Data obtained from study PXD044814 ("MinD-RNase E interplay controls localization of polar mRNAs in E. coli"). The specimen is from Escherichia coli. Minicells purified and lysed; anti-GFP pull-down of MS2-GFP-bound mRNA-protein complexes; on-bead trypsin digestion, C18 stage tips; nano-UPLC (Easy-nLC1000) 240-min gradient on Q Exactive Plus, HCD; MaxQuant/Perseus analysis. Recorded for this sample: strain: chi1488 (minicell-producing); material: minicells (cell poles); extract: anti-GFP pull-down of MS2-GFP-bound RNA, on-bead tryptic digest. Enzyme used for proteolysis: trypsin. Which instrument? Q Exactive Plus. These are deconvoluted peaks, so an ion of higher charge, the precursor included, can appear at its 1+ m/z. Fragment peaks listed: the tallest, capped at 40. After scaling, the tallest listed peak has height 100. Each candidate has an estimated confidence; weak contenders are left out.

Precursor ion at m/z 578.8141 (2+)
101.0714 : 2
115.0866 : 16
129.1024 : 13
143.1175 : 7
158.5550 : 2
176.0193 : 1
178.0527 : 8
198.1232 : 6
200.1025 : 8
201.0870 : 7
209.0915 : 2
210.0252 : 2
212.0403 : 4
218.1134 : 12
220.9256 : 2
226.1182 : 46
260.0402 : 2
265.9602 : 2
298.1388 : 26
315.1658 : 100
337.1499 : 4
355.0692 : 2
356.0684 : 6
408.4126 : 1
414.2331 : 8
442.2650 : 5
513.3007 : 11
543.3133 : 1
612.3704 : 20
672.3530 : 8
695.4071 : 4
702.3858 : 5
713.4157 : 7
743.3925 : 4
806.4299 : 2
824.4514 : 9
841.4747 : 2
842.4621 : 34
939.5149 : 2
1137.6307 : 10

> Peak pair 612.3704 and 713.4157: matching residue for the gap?
It works out to 101.0453, which fits threonine (T) (residue mass 101.0477).

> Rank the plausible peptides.
GIKDVVTQ[Deamidated]PQA - high

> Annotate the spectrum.
y2 at 218.1134, y3 at 315.1658, y7 at 743.3925, b4 at 414.2331, b5 at 513.3007, b6 at 612.3704, b7 at 713.4157, b8 at 842.4621, b9 at 939.5149, y2-H2O at 200.1025, y2-NH3 at 201.0870, y3-NH3 at 298.1388, b7-H2O at 695.4071, b8-H2O at 824.4514, a2 at 143.1175, int. PQ-CO at 198.1232, int. PQ at 226.1182, int. KDVV at 442.2650, imm(Q) at 101.0714

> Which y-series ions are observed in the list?
y2, y3 and y7.

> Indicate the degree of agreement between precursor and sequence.
Using the theoretical m/z of 578.8141, one obtains an error of +0.1 ppm.

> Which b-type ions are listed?
b4, b5, b6, b7, b8 and b9.

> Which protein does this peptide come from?
Outer membrane protein A (ompA, P0A911), residues 336 to 346.